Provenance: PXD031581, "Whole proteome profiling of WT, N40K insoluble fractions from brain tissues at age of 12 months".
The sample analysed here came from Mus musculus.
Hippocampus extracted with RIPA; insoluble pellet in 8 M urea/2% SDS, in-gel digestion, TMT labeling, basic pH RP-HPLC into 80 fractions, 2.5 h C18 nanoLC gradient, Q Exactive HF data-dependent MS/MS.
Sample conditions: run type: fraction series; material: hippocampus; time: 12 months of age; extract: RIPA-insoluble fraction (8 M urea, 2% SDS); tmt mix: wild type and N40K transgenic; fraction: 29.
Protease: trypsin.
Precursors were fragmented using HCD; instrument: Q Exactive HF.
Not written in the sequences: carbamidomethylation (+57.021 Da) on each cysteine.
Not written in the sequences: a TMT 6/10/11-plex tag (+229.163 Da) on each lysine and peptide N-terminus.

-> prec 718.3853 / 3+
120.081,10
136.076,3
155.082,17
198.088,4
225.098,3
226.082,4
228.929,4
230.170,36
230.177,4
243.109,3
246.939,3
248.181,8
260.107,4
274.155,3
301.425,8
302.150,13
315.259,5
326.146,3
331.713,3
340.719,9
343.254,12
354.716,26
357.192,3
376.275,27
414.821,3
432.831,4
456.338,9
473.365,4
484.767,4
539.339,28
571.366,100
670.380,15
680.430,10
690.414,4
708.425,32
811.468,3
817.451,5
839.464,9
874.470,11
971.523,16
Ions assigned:
- imm(F), 120.081
- imm(Y), 136.076
- internal PG, 155.082
- tag ion, 230.170
- internal QN, 243.109
- internal MQ, 260.107
- internal PGF, 302.150
- a1, 315.259
- b1, 343.254
- b4 2+, 354.716
- y1, 376.275
- b2, 456.338
- y2, 539.339
- b3, 571.366
- y3, 670.380
- a4, 680.430
- b4-H2O, 690.414
- b4, 708.425
- a5, 811.468
- y4, 817.451
- b5, 839.464
- y5, 874.470
- y6, 971.523
Top hit: LLDHMQNTPGFMYK
How sure: near certain
Other contenders: -
Chemical formula: C92[13C]8H155N21[15N]2O25S2; Mass error: +5.8 ppm; Bonds covered: 11 of 13; Protein match: ATP-dependent RNA helicase DDX18 (Ddx18, Q8K363); Location: 302-315